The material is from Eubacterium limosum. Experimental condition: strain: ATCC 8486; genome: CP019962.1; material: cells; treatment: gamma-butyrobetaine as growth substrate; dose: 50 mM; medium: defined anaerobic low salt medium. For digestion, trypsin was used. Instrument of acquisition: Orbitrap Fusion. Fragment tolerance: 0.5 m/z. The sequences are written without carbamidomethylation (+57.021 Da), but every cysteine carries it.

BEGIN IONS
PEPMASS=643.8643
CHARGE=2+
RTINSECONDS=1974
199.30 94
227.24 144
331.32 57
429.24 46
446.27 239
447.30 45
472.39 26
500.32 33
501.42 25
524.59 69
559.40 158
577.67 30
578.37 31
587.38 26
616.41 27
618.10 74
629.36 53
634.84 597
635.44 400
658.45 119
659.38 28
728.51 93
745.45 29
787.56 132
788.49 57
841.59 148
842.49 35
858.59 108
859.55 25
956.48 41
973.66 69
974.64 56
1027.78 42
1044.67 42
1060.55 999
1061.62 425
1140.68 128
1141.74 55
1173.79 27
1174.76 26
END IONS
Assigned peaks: 331.32 (y3), 446.27 (y4), 559.40 (y5), 658.45 (y6), 787.56 (y7), 858.59 (y8), 973.66 (y9), 1060.55 (y10), 1173.79 (y11), 587.38 (y11++), 227.24 (b2), 500.32 (b5), 629.36 (b6), 728.51 (b7), 841.59 (b8), 1140.68 (b11), 578.37 (y11-H2O++), 199.30 (a2), 472.39 (a5), 634.84 (precursor-H2O++), 447.30 (y4 13C), 659.38 (y6 13C), 788.49 (y7 13C), 842.49 (b8 13C), 859.55 (y8 13C), 1061.62 (y10 13C), 1141.74 (b11 13C)
Match: ILSDAEVLDALK
Assignment confidence: 0.99
PTMs: none; Explained intensity: 81%; Bond coverage: 10 of 11; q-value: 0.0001; Measured neutral mass: 1285.714 Da; Residues the ladder does not order: A10-L11